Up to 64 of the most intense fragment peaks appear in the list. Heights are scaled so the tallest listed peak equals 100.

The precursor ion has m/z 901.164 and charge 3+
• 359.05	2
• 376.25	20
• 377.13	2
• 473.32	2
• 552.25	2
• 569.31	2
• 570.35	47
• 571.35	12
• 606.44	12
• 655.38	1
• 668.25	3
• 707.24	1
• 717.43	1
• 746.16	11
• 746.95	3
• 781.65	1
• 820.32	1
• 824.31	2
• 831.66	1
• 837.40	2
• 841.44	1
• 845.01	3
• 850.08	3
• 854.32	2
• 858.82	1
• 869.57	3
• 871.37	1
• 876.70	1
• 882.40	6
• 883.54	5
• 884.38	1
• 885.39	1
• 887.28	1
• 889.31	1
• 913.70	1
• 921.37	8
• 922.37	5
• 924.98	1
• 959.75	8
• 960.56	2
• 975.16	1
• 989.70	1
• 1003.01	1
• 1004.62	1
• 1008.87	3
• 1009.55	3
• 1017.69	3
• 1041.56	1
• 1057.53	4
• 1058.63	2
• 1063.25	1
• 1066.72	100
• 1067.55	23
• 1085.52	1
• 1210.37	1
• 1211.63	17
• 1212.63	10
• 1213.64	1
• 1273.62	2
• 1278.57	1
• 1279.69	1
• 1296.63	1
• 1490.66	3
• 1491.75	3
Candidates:
1. [+229.1629]-ETAHWK[+229.1629]PPPWNDVDPPK[+229.1629] - almost certain, 99%
Mods: a TMT 6/10/11-plex tag on the N-terminus, a TMT 6/10/11-plex tag on K6 and a TMT 6/10/11-plex tag on K17
Calculated mass: 2700.4633 Da
Matched intensity: 72%
Cleavages seen: 8 of 16
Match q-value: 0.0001
Protein's organism: Homo sapiens
Residues the ladder does not order: E1-H4, W5-K6, P9-W10, N11-D12, V13-D14
Marked peaks: y1 (376.25); y2 (473.32); y3 (570.35); y9 (1296.63); y11 (1490.66); y11^2 (746.16); y13^2 (1017.69); b6 (1211.63); b6^2 (606.44); b10^2 (845.01); b12^2 (959.75); b14^2 (1066.72); y3-H2O (552.25); y6-NH3 (882.40); b5-NH3 (837.40); b14-H2O^2 (1057.53); y1 isotope (377.13); y3 isotope (571.35); b6 isotope (1212.63); y11 isotope (1491.75)

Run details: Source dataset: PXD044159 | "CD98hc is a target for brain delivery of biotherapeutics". Organism(s): Homo sapiens. The protein sample was treated with trypsin for digestion. Mass spectrometer: Orbitrap Fusion. Fragmentation method: CID. Fragment tolerance: 0.5 m/z.